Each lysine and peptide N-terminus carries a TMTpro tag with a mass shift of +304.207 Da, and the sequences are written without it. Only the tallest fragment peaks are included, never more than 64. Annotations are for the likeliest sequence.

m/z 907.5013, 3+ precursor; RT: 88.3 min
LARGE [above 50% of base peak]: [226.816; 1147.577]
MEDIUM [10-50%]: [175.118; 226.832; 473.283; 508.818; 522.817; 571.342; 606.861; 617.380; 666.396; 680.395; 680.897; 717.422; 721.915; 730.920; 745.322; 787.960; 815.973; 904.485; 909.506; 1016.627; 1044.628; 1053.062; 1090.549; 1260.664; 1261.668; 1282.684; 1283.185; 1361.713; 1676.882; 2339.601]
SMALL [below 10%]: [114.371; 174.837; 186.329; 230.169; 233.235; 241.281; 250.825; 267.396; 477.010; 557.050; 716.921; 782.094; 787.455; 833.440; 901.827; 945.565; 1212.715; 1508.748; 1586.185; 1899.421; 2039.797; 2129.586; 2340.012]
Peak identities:
m/z 175.118: y1
m/z 617.380: y5
m/z 904.485: y8
m/z 1090.549: y10
m/z 1147.577: y11
m/z 1260.664: y12
m/z 1361.713: y13
m/z 1676.882: y16
m/z 945.565: b5
m/z 473.283: b5++
m/z 1044.628: b6
m/z 522.817: b6++
m/z 571.342: b7++
m/z 1212.715: b8
m/z 606.861: b8++
m/z 680.395: b9++
m/z 730.920: b10++
m/z 787.455: b11++
m/z 815.973: b12++
m/z 721.915: b10-H2O++
m/z 1016.627: a6
m/z 901.827: p-NH3+++
m/z 680.897: b9++ M+1
m/z 787.960: b11++ M+1
m/z 1261.668: y12 M+1
Ranked matches:
- LRGWQVPAFTLGGEATDIVVMR (0.99)
Modifications: only the fixed ones
Formula: C117[13C]7H199N31[15N]2O33S
Precursor error: +0.6 ppm
Matched intensity: 56%
Cleavages seen: 11 of 21
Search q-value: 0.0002
Measured neutral mass: 2719.482 Da
Order taken from the database: L1-Q5, G13-E14, A15-D17, I18-M21

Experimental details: The digest was prepared with trypsin. For these measurements the instrument was Orbitrap Fusion Lumos.